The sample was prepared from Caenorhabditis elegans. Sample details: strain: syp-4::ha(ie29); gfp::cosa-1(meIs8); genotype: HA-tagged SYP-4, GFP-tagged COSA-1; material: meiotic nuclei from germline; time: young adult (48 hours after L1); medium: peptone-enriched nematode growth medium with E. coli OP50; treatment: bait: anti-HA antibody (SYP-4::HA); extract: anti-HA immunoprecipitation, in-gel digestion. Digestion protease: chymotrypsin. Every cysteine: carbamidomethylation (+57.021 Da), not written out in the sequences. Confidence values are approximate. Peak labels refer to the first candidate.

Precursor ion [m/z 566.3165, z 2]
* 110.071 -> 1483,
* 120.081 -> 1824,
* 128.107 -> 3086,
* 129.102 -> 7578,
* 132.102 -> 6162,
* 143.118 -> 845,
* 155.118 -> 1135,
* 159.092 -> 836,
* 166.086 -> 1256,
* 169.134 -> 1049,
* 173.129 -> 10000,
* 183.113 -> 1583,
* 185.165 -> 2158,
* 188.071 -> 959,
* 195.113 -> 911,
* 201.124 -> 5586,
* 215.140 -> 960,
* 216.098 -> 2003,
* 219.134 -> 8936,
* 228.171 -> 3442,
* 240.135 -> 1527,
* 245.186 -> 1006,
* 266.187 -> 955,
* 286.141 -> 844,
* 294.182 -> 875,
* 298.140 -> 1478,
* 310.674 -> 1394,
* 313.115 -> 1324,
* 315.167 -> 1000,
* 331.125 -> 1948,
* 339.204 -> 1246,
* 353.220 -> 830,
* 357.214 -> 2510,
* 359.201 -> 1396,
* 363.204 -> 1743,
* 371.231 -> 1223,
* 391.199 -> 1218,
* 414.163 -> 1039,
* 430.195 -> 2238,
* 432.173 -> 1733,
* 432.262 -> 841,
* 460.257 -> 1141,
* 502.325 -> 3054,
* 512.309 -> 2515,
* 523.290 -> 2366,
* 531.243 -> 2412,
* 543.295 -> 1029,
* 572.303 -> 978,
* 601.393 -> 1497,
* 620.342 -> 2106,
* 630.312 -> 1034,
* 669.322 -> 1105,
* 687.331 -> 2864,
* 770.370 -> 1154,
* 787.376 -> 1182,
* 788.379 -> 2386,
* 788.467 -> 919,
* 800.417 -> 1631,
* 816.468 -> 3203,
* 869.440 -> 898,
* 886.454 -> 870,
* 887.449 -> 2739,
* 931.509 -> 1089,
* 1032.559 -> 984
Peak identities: a2 = 173.129 | y1 = 132.102 | b2 = 201.124 | y4 = 502.325 | b8 = 887.449 | int VKE = 357.214 | b5 = 531.243 | int DSQV = 430.195 | int DSQ = 331.125 | int TDSQ = 432.173 | b2-18 = 183.113 | y5 = 601.393 | b3-18 = 298.140 | int DSQ-18 = 313.115 | int VKE-18 = 339.204 | int KEL = 371.231 | y8 = 931.509 | b6 = 630.312 | y2 = 245.186 | int SQV = 315.167 | y9 = 1032.559 | b8-18 = 869.440 | int KEL-18 = 353.220
Sequence: VTDSQVKELL
Match probability: 99%
Modified residues: none
Formula: C49H86N12O18
Bond coverage: 6 of 9
Source protein: Uncharacterized protein C16C10.8 (C16C10.8, Q09464)
Protein positions: 87-96
Order not fixed by the main ion series: D3-Q5, K7-E8